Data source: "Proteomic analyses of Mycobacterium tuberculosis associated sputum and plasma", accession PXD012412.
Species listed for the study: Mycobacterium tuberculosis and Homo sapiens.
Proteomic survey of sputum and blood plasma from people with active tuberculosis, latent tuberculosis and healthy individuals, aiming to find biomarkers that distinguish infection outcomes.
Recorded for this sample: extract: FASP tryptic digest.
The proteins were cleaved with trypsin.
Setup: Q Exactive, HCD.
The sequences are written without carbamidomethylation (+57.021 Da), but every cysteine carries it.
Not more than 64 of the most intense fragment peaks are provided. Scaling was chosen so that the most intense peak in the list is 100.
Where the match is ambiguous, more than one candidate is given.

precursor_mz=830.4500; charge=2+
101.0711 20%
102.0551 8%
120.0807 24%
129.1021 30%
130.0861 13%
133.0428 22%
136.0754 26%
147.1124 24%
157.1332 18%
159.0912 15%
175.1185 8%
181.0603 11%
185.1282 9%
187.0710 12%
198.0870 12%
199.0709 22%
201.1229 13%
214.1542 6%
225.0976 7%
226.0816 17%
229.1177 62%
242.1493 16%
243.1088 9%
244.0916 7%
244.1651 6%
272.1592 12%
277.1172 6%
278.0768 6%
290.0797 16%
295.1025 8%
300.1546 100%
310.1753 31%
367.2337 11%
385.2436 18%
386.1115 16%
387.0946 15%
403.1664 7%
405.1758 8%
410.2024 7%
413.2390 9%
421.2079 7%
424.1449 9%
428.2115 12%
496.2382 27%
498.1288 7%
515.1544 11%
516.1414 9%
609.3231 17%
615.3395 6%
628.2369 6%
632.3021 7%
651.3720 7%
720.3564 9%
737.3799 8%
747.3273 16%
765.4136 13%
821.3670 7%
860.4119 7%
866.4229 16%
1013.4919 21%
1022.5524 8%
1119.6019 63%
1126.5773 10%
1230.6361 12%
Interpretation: IDAIQPGSINYDLLK (confidence 99%)
Mods: none
Molecular formula: C75H122N18O24
Monoisotopic mass: 1658.8879 Da
Error: -1.5 ppm
Explained intensity: 45%
Cleavages seen: 8 of 14
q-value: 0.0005
From protein: Plastin-2 (LCP1, P13796)
Position in protein: 556-570
Species: Homo sapiens
Neutral mass: 1658.885 Da
Peptide ends: one end was not made by the enzyme
Order taken from the database: I1-D2, G7-I9, Y11-L14
What each peak is: 300.1546 b3 | 1119.6019 y10 | 229.1177 b2 | 129.1021 y1-H2O | 136.0754 Imm-Y | 147.1124 y1 | 101.0711 Imm-Q | 385.2436 a4 | 130.0861 y1-NH3 | 765.4136 y6 | 201.1229 a2 | 1230.6361 y11-NH3 | 272.1592 a3 | 428.2115 internal DAIQ | 413.2390 b4 | 1022.5524 y9 | 651.3720 y5 | 632.3021 internal PGSINY